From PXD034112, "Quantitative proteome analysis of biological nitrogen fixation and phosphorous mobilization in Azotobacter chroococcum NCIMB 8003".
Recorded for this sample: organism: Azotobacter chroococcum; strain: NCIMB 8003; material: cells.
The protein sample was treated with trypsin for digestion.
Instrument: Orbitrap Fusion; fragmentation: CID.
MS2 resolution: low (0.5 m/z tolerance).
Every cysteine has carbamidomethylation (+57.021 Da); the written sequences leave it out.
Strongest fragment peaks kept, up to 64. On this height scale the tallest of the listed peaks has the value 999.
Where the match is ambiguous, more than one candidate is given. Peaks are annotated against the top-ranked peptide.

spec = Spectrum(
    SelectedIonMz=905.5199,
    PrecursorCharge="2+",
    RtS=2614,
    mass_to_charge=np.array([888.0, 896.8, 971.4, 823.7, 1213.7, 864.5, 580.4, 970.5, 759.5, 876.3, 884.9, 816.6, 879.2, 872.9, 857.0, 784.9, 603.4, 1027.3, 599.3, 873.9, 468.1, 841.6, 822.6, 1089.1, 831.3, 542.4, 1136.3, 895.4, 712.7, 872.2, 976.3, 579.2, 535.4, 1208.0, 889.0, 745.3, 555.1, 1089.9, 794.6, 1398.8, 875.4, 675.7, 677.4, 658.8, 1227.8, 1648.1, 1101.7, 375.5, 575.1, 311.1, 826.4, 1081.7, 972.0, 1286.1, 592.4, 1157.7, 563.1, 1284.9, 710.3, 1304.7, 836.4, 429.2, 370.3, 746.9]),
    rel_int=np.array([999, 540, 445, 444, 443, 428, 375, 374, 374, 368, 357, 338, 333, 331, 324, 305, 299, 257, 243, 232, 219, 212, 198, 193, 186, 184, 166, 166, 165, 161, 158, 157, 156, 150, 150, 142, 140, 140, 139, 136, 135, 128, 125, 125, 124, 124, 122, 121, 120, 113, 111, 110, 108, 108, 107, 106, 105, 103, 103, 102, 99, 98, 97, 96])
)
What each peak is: 970.5 (y9), 1213.7 (y12), 1284.9 (y13), 1398.8 (y14), 784.9 (y16++), 841.6 (y17++), 580.4 (b6-NH3), 1304.7 (b14-NH3), 579.2 (b6-H2O or y11++), 896.8 (p-H2O++)
ID: QIVANAGGEPSVVVDKVK - 90%
Modifications: none
Formula: C79H136N22O26
Calculated mass: 1808.9996 Da
Intensity explained: 20%
Bond coverage: 6 of 17
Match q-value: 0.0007
Order not shown by the fragments: V3-A4, G7-E9, P10-K18